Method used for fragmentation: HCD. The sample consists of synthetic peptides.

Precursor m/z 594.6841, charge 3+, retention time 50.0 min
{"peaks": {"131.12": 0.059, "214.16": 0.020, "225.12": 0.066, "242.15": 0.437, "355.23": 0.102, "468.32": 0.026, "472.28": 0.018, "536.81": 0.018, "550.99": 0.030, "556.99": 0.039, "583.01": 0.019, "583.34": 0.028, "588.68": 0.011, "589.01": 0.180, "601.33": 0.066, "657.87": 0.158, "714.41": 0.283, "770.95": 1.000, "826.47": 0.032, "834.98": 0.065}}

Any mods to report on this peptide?
Modifications to report: none.

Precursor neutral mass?
Subtract 1.00728 from the m/z and multiply the result by 3: 1781.030 Da.

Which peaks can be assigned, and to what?
a2 at 214.16 | b2-NH3 at 225.12 | b2 at 242.15 | b3 at 355.23 | b4 at 468.32 | y8²⁺ at 472.28 | y9²⁺ at 536.81 | y14³⁺ at 556.99 | parent-H2O³⁺ at 588.68 | parent-NH3³⁺ at 589.01 | y10²⁺ at 601.33 | y11²⁺ at 657.87 | y12²⁺ at 714.41 | y13²⁺ at 770.95 | y14-NH3²⁺ at 826.47 | y14²⁺ at 834.98

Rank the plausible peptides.
LQLLLEELRGELVEK [near certain]